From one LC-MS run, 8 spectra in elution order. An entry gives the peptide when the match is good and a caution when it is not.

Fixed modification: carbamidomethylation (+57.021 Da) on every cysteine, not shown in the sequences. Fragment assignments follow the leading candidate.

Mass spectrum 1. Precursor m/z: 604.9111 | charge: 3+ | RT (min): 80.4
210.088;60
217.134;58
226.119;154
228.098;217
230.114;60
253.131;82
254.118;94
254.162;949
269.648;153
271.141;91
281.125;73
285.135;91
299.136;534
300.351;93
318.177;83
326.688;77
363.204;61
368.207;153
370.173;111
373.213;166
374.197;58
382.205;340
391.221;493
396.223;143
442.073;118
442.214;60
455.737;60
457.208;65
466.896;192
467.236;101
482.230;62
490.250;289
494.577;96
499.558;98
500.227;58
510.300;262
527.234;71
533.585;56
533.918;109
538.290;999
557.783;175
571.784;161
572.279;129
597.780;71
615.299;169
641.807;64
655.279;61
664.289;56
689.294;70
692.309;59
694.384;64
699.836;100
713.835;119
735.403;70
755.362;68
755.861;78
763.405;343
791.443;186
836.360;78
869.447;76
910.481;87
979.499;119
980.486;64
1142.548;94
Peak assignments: internal PQ at 226.119; y(3)-H2O at 230.114; b(2) at 254.162; b(4)++ at 269.648; internal HF at 285.135; b(5)++ at 318.177; b(3)-H2O at 373.213; b(3)-NH3 at 374.197; b(6)++ at 382.205; b(3) at 391.221; b(7)++ at 455.737; b(8)-H3PO4++ at 490.250; b(4) at 538.290; b(9)-H3PO4++ at 571.784; b(10)-H3PO4++ at 615.299; b(10)-H2O++ at 655.279; b(10)++ at 664.289; a(6) at 735.403; b(6) at 763.405; b(7) at 910.481; b(8)-H3PO4 at 979.499; b(9)-H3PO4 at 1142.548
Proposed sequence: RPHFPQFS(ph)YSAS(ph)GTA, 0.60 / RPHFPQFS(ph)YSASGT(ph)A, 0.35
Localization is not certain.
Precursor neutral mass: 1811.711 Da

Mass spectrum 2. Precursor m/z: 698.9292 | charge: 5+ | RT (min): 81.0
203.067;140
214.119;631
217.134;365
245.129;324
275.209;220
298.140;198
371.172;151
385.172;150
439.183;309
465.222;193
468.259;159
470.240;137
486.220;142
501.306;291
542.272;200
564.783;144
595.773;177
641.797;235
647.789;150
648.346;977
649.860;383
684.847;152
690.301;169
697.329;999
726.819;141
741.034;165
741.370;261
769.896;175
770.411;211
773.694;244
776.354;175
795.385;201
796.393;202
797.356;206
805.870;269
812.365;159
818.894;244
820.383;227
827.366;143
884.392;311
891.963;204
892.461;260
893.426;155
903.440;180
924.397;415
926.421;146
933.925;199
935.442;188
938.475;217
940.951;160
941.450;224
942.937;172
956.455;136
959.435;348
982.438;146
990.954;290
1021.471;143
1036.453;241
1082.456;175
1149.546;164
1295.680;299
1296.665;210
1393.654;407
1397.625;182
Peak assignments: internal DS at 203.067; b(2) at 214.119; internal PF-CO at 217.134; internal PF at 245.129; y(2) at 275.209; internal PPED at 439.183; y(12)+++ at 465.222; internal PHNH at 486.220; y(4) at 501.306; y(12)-H3PO4++ at 648.346; y(12)++ at 697.329; y(15)-H3PO4++ at 769.896; y(21)+++ at 773.694; b(15)-NH3++ at 797.356; b(15)++ at 805.870; y(7) at 812.365; y(15)++ at 818.894; y(17)-H3PO4++ at 891.963; y(17)-H3PO4++ iso1 at 892.461; b(9)-H2O at 903.440; y(25)+++ at 935.442; y(9)-H3PO4 at 938.475; y(17)++ at 940.951; y(17)++ iso1 at 941.450; b(19)-H2O++ at 990.954; y(9) at 1036.453; y(10) at 1149.546; y(12)-H3PO4 at 1295.680; y(12) at 1393.654
Proposed sequence: NVDSLSAPHNHPPEDPFGSVPFISHSGS(ph)PEKK, 0.75 / NVDSLSAPHNHPPEDPFGSVPFISHS(ph)GSPEKK, 0.15
Localization is not certain.
Precursor neutral mass: 3489.610 Da

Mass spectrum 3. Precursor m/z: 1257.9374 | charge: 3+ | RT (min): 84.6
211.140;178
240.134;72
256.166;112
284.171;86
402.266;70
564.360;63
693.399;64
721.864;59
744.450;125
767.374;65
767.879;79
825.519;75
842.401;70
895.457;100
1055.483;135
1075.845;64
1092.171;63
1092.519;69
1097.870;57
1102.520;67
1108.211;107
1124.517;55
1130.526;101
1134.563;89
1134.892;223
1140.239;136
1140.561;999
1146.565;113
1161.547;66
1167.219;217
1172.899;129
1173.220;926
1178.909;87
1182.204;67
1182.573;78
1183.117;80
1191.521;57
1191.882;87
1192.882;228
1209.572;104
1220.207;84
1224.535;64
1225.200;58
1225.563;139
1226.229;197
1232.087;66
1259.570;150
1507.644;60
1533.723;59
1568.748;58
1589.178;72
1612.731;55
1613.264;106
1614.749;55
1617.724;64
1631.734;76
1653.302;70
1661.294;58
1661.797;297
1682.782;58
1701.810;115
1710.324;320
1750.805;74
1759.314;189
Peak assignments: b(3) at 256.166; y(2) at 284.171; y(15)++ at 767.374; y(15)++ iso1 at 767.879; y(15) at 1533.723; y(29)++ at 1613.264; y(31)-H3PO4++ at 1661.294; y(30)++ at 1661.797; y(31)-NH3++ at 1701.810; y(31)++ at 1710.324
Proposed sequence: AAIPPPVYEEQDRPRS(ph)PTGPSNSFLANMGGTVAHK, 0.30 / AAIPPPVY(ph)EEQDRPRSPTGPSNSFLANMGGTVAHK, 0.10 / AAIPPPVYEEQDRPRSPTGPSNS(ph)FLANMGGTVAHK, 0.05 / AAIPPPVYEEQDRPRSPTGPS(ph)NSFLANMGGTVAHK, 0.05
Localization is not certain.
Precursor neutral mass: 3770.790 Da

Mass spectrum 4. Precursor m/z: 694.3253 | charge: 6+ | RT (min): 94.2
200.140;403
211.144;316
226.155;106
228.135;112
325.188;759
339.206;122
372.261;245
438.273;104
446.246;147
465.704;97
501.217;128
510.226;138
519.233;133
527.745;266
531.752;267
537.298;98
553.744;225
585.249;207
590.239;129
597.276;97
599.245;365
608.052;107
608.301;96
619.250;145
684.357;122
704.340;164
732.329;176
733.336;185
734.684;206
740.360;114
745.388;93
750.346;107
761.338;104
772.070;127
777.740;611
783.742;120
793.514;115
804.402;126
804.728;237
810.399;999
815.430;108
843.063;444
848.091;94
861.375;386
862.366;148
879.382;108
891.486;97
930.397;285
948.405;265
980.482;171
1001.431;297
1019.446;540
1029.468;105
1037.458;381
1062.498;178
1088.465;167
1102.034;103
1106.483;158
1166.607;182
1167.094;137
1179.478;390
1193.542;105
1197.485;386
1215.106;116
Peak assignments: internal PLN at 325.188; internal PLQ at 339.206; y(3) at 372.261; internal PLNL at 438.273; y(7)++ at 446.246; b(10)-H2O++ at 510.226; b(10)++ at 519.233; y(9)-H3PO4++ at 537.298; b(11)-H2O++ at 590.239; b(11)++ at 599.245; b(6)-H2O at 619.250; y(11)-H3PO4++ at 684.357; b(7)-H2O at 732.329; y(11)++ at 733.336; b(7) at 750.346; b(14)++ at 761.338; y(7)-H3PO4 at 793.514; y(21)+++ at 843.063; b(8)-H2O at 861.375; b(8) at 879.382; y(7) at 891.486; b(9)-H2O at 948.405; b(10)-H2O at 1019.446; y(17)-NH3++ at 1029.468; b(10) at 1037.458; b(11)-H2O at 1179.478; b(11) at 1197.485; y(21)-H3PO4++ at 1215.106
Proposed sequence: EGPTDHLESACPLNLPLQNNHTAADMYLS(ph)PVRS(ph)PKK, 0.85 / EGPTDHLESACPLNLPLQNNHTAADMY(ph)LSPVRS(ph)PKK, 0.05
Localization is not certain.
Mass error: +4.4 ppm; Precursor neutral mass: 4159.908 Da

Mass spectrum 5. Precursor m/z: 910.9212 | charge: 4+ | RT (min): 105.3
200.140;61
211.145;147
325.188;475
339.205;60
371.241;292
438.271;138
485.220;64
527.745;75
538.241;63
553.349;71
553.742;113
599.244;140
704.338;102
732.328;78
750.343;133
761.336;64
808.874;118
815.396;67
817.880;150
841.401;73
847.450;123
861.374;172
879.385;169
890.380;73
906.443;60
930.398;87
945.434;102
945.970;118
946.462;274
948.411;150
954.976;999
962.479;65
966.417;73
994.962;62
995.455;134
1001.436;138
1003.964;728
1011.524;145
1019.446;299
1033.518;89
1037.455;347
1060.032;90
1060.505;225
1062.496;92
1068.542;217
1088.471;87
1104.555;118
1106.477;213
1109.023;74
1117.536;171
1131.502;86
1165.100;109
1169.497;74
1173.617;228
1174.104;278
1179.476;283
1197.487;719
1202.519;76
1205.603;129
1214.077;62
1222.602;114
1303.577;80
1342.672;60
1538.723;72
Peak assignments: internal PL at 211.145; internal PLN at 325.188; internal PLQ at 339.205; y(3) at 371.241; internal PLNL at 438.271; internal CPLN at 485.220; y(4) at 538.241; y(5)-H3PO4 at 553.349; b(11)++ at 599.244; b(7)-H2O at 732.328; b(7) at 750.343; b(14)++ at 761.336; b(15)-H2O++ at 808.874; y(21)+++ at 815.396; b(15)++ at 817.880; y(7)-H3PO4 at 847.450; b(8)-H2O at 861.374; b(8) at 879.385; y(15)-NH3++ at 890.380; y(16)-H3PO4++ at 906.443; y(7) at 945.434; b(9)-H2O at 948.411; y(17)-H3PO4++ at 954.976; y(8)-H3PO4 at 962.479; b(9) at 966.417; y(17)-H2O++ at 994.962; y(17)-NH3++ at 995.455; y(17)++ at 1003.964; y(18)-H3PO4++ at 1011.524; b(10)-H2O at 1019.446; y(9)-H3PO4 at 1033.518; b(10) at 1037.455; y(18)++ at 1060.505; y(19)-H3PO4++ at 1068.542; y(10)-H3PO4 at 1104.555; y(19)-NH3++ at 1109.023; y(19)++ at 1117.536; y(9) at 1131.502; a(11) at 1169.497; y(21)-H3PO4++ at 1173.617; b(11)-H2O at 1179.476; b(11) at 1197.487; y(11)-H3PO4 at 1205.603; y(21)-NH3++ at 1214.077; y(21)++ at 1222.602; y(11) at 1303.577; y(12)-H3PO4 at 1342.672
Proposed sequence: EGPTDHLESACPLNLPLQNNHTAADMYLS(ph)PVR, 0.99
Mass error: +1.9 ppm; Precursor neutral mass: 3639.656 Da

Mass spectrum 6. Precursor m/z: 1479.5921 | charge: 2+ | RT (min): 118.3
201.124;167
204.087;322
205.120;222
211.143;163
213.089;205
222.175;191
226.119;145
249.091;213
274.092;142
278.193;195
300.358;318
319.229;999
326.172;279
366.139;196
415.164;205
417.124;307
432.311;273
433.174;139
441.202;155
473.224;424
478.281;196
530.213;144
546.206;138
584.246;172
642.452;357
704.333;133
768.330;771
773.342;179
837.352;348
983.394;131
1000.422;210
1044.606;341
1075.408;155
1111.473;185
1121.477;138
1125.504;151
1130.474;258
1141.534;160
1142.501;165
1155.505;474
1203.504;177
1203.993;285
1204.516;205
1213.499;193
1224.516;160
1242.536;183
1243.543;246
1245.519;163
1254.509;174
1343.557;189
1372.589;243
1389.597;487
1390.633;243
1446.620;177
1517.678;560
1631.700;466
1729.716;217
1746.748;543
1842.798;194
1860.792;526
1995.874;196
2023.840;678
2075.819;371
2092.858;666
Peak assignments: y(2) at 205.120; internal M(ox)T at 249.091; b(4) at 417.124; internal PSM(ox)T at 433.174; b(5) at 530.213; y(5) at 584.246; y(7)-CH4SO at 704.333; y(7) at 768.330; y(8)-H3PO4 at 837.352; b(10)-H2O at 1000.422; b(11) at 1155.505; b(12)-H2O at 1224.516; b(12) at 1242.536; b(12) iso1 at 1243.543; b(13)-NH3 at 1372.589; b(13) at 1389.597; b(14) at 1517.678; b(15) at 1631.700; b(16)-NH3 at 1729.716; b(16) at 1746.748; b(17)-H2O at 1842.798; b(17) at 1860.792; b(18) at 2023.840; b(19)-H3PO4 at 2092.858
Proposed sequence: DDGELGGNFLHSFQNDNYS(ph)PSM(ox)TMSV, 0.60 / DDGELGGNFLHSFQNDNYS(ph)PSMTM(ox)SV, 0.35
Localization is not certain.
Precursor neutral mass: 2957.170 Da

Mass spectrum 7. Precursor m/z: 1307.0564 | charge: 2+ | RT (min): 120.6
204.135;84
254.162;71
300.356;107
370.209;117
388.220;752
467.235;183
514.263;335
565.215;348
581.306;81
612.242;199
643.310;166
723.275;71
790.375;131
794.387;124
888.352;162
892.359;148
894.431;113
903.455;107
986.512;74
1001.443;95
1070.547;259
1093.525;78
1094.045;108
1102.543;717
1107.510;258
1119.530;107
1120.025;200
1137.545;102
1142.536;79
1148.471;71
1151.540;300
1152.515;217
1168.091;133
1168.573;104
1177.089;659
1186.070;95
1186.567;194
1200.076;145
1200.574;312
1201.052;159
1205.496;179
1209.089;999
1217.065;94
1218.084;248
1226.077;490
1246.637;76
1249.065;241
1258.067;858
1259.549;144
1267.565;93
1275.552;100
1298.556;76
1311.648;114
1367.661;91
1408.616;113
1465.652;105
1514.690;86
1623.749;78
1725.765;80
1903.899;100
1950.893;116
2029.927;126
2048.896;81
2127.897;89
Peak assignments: y(2) at 204.135; internal PR at 254.162; y(4)-H2O at 370.209; y(4) at 388.220; b(5)-H3PO4 at 467.235; y(6)-H3PO4 at 514.263; b(5) at 565.215; internal PRPTE at 581.306; y(6) at 612.242; y(7)-H3PO4 at 643.310; y(7)-H2O at 723.275; y(8)-H3PO4 at 790.375; b(8)-H3PO4 at 794.387; y(8) at 888.352; b(8) at 892.359; y(9)-H3PO4 at 903.455; y(9) at 1001.443; y(20)-H3PO4++ at 1102.543; b(11)-H3PO4 at 1107.510; y(20)-CH4SO++ at 1119.530; y(20)-CH4SO++ iso1 at 1120.025; y(20)-H2O++ at 1142.536; y(10) at 1148.471; y(20)++ at 1151.540; b(11) at 1205.496; prec-H3PO4++ at 1258.067; prec-NH3++ at 1298.556; b(13)-H3PO4 at 1367.661; y(12) at 1408.616; b(13) at 1465.652; b(14)-H3PO4 at 1514.690; b(15) at 1725.765; b(17)-H3PO4 at 1903.899; y(18)-H3PO4 at 1950.893; y(18) at 2048.896; b(19)-H3PO4 at 2127.897
Proposed sequence: SGS(ph)PRPTEPTDFLM(ox)LFEGS(ph)PSGK, 0.90 / S(ph)GSPRPTEPTDFLM(ox)LFEGS(ph)PSGK, 0.05
Localization is not certain.
Mass error: +2.9 ppm; Precursor neutral mass: 2612.098 Da

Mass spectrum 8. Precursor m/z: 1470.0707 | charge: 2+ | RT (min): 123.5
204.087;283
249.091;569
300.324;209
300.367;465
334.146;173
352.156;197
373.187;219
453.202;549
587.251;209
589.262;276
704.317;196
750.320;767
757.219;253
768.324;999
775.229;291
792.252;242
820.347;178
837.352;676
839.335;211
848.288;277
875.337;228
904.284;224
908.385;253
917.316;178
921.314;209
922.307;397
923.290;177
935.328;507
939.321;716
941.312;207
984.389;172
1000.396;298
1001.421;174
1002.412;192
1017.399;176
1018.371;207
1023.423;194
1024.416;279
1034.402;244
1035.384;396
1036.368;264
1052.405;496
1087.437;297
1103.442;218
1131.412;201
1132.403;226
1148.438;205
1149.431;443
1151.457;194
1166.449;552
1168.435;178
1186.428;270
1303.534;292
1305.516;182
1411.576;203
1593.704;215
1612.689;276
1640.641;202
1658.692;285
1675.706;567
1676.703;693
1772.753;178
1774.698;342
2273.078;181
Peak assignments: internal TM(ox) at 249.091; y(3)-H2O at 334.146; y(3) at 352.156; internal PFQ at 373.187; y(4) at 453.202; internal PFQSE at 589.262; y(7)-H2O at 750.320; b(8)-NH3 at 775.229; b(8) at 792.252; y(8)-H3PO4 at 837.352; y(8)-H2O at 917.316; b(9)-H2O at 921.314; y(8) at 935.328; b(9) at 939.321; a(10) at 1024.416; b(10)-H2O at 1034.402; b(10)-NH3 at 1035.384; b(10) at 1052.405; b(11)-H2O at 1148.438; b(11)-NH3 at 1149.431; b(11) at 1166.449; y(12)-H3PO4 at 1303.534; y(15)-H3PO4 at 1675.706; y(15)-H3PO4 iso1 at 1676.703
Proposed sequence: DDGEM(ox)GGNFLNPFQSESYS(ph)PSMTM(ox)SV, 0.60 / DDGEM(ox)GGNFLNPFQSESYSPS(ph)MTM(ox)SV, 0.30
Localization is not certain.
Precursor neutral mass: 2938.127 Da

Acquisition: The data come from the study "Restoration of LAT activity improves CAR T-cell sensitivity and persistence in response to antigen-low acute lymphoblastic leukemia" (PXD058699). Sample from Homo sapiens. Proteolytic enzyme: trypsin. Fragmentation by HCD; spectra measured on Q Exactive HF-X.